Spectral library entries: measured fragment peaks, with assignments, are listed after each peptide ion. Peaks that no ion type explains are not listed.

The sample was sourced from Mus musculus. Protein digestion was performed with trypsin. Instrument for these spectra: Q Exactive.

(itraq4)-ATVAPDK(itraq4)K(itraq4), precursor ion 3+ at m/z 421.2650
145.108	52 <tag ion>
188.150	11 <a_1>
216.146	12 <b_1>
282.209	57 <y_2++>
291.215	100 <y_1>
299.184	5 <b_2-H2O>
317.195	17 <b_2>
388.247	43 <y_4++>
398.254	5 <b_3-H2O>
416.263	17 <b_3>
423.768	32 <y_5++>
487.300	14 <b_4>
523.827	8 <y_7++>
563.413	33 <y_2>
678.439	7 <y_3>
775.493	35 <y_4>
846.529	15 <y_5>
Match probability: 99%